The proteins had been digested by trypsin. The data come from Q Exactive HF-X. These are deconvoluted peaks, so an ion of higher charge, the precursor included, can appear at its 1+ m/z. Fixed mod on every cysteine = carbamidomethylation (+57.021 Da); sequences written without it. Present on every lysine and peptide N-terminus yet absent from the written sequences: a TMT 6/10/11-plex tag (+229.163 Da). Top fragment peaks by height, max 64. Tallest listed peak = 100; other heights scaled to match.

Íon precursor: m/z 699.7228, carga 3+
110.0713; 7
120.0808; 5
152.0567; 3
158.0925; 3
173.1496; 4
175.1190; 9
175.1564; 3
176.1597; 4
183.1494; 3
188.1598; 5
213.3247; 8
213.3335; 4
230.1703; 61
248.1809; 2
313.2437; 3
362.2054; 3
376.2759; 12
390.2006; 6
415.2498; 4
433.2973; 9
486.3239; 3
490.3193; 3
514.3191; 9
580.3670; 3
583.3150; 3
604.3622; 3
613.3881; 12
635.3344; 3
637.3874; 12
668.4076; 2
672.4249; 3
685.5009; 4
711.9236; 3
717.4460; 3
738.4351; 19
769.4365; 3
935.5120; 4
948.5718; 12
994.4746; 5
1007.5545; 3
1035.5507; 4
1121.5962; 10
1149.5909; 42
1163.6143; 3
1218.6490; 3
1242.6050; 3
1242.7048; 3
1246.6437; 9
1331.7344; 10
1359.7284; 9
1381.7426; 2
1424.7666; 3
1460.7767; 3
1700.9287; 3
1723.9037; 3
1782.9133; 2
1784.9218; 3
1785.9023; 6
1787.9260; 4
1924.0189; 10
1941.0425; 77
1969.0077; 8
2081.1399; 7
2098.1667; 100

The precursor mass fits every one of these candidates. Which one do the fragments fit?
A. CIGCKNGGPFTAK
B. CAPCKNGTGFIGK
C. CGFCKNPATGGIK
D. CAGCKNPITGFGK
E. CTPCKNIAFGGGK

D; CAGCKNPITGFGK. b and y ions matched in the spectrum: 3 for A, 4 for B, 3 for C, 12 for D and 4 for E.

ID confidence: 0.99
Peak identities: 120.0808 Imm-F; 230.1703 intact tag; 362.2054 a1; 376.2759 y1; 390.2006 b1; 433.2973 y2; 580.3670 y3; 637.3874 y4; 738.4351 y5; 948.5718 y7; 1007.5545 a5; 1035.5507 b5; 1121.5962 a6; 1149.5909 b6; 1218.6490 a7; 1246.6437 b7; 1331.7344 a8; 1359.7284 b8; 1460.7767 b9